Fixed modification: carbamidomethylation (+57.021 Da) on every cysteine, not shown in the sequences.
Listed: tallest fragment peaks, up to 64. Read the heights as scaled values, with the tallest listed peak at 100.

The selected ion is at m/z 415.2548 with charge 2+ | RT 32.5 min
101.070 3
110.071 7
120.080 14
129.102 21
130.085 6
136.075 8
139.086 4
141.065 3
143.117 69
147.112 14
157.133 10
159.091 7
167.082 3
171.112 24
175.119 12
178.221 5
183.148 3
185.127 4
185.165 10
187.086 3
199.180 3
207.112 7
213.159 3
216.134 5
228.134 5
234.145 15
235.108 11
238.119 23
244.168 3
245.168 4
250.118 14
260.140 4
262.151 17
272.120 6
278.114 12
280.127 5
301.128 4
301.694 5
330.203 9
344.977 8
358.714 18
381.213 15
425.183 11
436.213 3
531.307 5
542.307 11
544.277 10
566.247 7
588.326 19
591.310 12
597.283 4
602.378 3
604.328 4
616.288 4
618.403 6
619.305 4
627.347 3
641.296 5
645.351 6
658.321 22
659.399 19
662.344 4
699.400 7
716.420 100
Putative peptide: IGGWLRK, probability 65% / another sequence or form, probability 35%
Precursor neutral mass: 828.495 Da
What each peak is:
101.070 3 ?
110.071 7 ?
120.080 14 ?
129.102 21 y1-H2O
130.085 6 y1-NH3
136.075 8 ?
139.086 4 ?
141.065 3 ?
143.117 69 a2
147.112 14 y1
157.133 10 ?
159.091 7 imm. W
167.082 3 ?
171.112 24 b2
175.119 12 ?
178.221 5 ?
183.148 3 ?
185.127 4 ?
185.165 10 ?
187.086 3 ?
199.180 3 ?
207.112 7 ?
213.159 3 ?
216.134 5 ?
228.134 5 b3
234.145 15 ?
235.108 11 ?
238.119 23 ?
244.168 3 ?
245.168 4 ?
250.118 14 ?
260.140 4 ?
262.151 17 ?
272.120 6 ?
278.114 12 ?
280.127 5 ?
301.128 4 GGW internal
301.694 5 y4^2+
330.203 9 y5^2+
344.977 8 ?
358.714 18 y6^2+
381.213 15 ?
425.183 11 ?
436.213 3 ?
531.307 5 ?
542.307 11 ?
544.277 10 ?
566.247 7 ?
588.326 19 ?
591.310 12 ?
597.283 4 ?
602.378 3 y4
604.328 4 ?
616.288 4 ?
618.403 6 ?
619.305 4 ?
627.347 3 ?
641.296 5 ?
645.351 6 ?
658.321 22 ?
659.399 19 y5
662.344 4 ?
699.400 7 y6-NH3
716.420 100 y6

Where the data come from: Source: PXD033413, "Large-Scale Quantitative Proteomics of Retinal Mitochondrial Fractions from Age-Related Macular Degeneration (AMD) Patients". Taxonomy: Homo sapiens. Recorded for this sample: material: retinal pigment epithelium, organelle-enriched fraction; clinical group: no AMD (Minnesota Grading System stage 1). The digesting enzyme was trypsin. Note that the instrument was Orbitrap Fusion Lumos.